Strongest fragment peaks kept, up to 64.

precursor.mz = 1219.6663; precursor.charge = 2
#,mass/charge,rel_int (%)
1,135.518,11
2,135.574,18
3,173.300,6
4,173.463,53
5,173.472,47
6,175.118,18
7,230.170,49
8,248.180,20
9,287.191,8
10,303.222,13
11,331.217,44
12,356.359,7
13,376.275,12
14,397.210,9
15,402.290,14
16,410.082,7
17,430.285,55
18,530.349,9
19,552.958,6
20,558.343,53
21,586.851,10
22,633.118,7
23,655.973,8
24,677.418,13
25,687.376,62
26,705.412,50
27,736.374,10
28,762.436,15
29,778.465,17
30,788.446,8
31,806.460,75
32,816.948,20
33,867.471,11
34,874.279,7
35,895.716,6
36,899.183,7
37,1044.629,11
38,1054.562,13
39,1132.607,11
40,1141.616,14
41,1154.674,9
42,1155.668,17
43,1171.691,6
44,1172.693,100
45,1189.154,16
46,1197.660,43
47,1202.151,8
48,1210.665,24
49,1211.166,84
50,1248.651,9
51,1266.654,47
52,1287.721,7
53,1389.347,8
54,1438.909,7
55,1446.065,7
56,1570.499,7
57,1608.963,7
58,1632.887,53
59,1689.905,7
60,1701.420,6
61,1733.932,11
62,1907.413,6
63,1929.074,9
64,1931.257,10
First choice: [TMT6plex]-TVQFTPFTDQK[TMT6plex]PGTSGLR
Match confidence: fairly high, 90%
PTMs: a TMT 6/10/11-plex tag on the N-terminus and a TMT 6/10/11-plex tag on K11 | Monoisotopic mass: 2437.3371 Da | Precursor mass error: -7.8 ppm | Intensity explained: 68% | Bond coverage: 10 of 17 | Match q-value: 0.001 | Species: Chaetomium thermophilum
Interpreted peaks: 175.118 y1 | 230.170 tag ion | 303.222 a1 | 331.217 b1 | 402.290 a2 | 430.285 b2 | 530.349 a3 | 558.343 b3 | 586.851 y9++ | 677.418 a4 | 687.376 y7 | 705.412 b4 | 778.465 a5 | 788.446 b5-H2O | 806.460 b5 | 816.948 y13++ | 867.471 y14++ | 1044.629 y8 | 1054.562 y17++ | 1132.607 b17++ | 1154.674 y9-H2O | 1155.668 y9-NH3 | 1172.693 y9 | 1210.665 p-H2O++ | 1211.166 p-NH3++ | 1248.651 b9-H2O | 1266.654 b9 | 1287.721 y10 | 1632.887 y13 | 1733.932 y14

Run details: The specimen is from Thermochaetoides thermophila. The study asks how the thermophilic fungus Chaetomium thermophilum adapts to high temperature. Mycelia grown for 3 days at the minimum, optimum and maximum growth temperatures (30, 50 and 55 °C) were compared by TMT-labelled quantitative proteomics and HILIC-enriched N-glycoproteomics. Recorded for this sample: strain: CGMCC 3.17990; material: mycelium; medium: CCM medium; time: 3 days growth; temperature: 30, 50 and 55 °C mixed in one TMT set; fraction: 7. The protein sample was treated with trypsin for digestion. Acquisition: HCD on Q Exactive Plus.